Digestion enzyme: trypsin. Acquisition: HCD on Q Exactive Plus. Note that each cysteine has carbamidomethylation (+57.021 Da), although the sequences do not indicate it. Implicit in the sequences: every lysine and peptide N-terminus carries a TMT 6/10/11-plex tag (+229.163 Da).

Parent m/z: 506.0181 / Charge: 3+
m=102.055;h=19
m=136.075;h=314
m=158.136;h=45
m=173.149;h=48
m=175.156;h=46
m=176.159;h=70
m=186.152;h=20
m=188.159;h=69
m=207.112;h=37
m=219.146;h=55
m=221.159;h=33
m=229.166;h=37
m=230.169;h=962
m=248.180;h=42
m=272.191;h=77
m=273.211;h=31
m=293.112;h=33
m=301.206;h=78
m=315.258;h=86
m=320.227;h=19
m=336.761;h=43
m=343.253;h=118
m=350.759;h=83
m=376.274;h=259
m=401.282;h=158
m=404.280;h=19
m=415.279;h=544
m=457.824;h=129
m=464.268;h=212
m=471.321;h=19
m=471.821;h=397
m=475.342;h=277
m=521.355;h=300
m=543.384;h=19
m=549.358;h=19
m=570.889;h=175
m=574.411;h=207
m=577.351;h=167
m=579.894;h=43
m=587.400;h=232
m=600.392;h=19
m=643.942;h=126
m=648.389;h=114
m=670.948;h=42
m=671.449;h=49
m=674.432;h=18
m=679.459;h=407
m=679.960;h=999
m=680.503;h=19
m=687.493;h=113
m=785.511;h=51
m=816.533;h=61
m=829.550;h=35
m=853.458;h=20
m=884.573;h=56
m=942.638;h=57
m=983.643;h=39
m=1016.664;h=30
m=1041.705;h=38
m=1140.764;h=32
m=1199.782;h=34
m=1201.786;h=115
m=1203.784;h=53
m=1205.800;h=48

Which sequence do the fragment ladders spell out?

Precursor (3+) at m/z 506.0181: neutral mass 1515.032 Da.

y-ion series, C-terminus onward, starting at 19.018 (water plus a proton):
y1 376.274: +357.256 = K(+229.16)
y2 475.342: +99.068 = V
y3 574.411: +99.069 = V
y4 687.493: +113.082 = L/I
y5 816.533: +129.040 = E
Last y -> MH+ (whole peptide): 699.51 = perhaps K(+229.16) + L/I, after taking off the terminal +229.16 (order unknown)

Reading the b ions from the N-terminus, with a proton (1.007) as the start:
b1 343.253: +342.246 = L/I with the terminal +229.16
b3 829.550: +486.297 = perhaps E + K(+229.16) (order unknown)
b4 942.638: +113.088 = L/I
b5 1041.705: +99.067 = V
b6 1140.764: +99.059 = V
Between the last b ion and the whole peptide (MH+ - H2O): 357.27 = K(+229.16)

Between the cleavages of b 343.253 and y 816.533, by the precursor mass: 357.26 = K(+229.16)

The assignment is IKELVVK, and calculation gives its mass as 1515.037 Da. The ladders do not distinguish L from I.

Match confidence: confident
Marked peaks: y1 at 376.27, y2 at 475.34, y3 at 574.41, y4 at 687.49, y5 at 816.53, y6++ at 587.40, b1 at 343.25, b2++ at 350.76, b3 at 829.55, b3++ at 415.28, b4 at 942.64, b4++ at 471.82, b5 at 1041.71, b5++ at 521.36, b6 at 1140.76, b6++ at 570.89, a1 at 315.26, internal KEL at 600.39, Imm-E at 102.06, intact tag at 230.17